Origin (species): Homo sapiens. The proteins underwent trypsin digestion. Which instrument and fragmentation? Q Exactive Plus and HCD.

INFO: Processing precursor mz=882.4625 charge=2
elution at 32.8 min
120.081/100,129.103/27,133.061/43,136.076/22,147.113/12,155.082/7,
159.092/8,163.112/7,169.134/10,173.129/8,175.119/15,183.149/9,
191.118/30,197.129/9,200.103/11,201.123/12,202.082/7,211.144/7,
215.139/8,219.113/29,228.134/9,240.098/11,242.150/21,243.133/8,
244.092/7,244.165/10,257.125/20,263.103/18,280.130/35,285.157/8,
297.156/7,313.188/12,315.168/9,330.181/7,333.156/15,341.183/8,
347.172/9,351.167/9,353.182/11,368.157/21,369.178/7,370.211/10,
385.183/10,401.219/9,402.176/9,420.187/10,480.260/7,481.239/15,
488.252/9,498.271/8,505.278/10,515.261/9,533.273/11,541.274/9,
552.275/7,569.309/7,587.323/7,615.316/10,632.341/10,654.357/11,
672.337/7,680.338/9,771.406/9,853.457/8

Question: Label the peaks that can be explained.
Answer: 120.08 is immonium F, 133.06 is y(1), 173.13 is int. SL-CO, 191.12 is a(2), 200.10 is int. QA, 201.12 is int. SL, 202.08 is int. NS, 219.11 is b(2), 228.13 is int. VQ, 242.15 is int. QL, 257.13 is int. QQ, 263.10 is y(2)-NH3, 280.13 is y(2), 285.16 is int. GVQ, 297.16 is int. NSL-H2O, 313.19 is int. LQA, 315.17 is int. NSL, 333.16 is b(3), 347.17 is int. QAF, 351.17 is y(3), 370.21 is int. QQL, 385.18 is int. QQQ, 402.18 is b(4)-H2O, 420.19 is b(4), 498.27 is int. QQQL, 505.28 is a(5), 515.26 is b(5)-H2O, 533.27 is b(5), 615.32 is b(6)-NH3, 632.34 is b(6), 672.34 is b(7)-NH3, 771.41 is b(8)-NH3

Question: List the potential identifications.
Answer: FANSLVGVQQQLQAFN (very high)

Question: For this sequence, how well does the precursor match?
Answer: By calculation the m/z is 882.4574, which means an error of +5.8 ppm.

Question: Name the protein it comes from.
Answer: Spectrin beta chain, non-erythrocytic 1 (SPTBN1, Q01082), residues 330 to 345.

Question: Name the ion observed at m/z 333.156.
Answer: m/z 333.156 = b(3); the first 3 residues (FAN), charge 1+.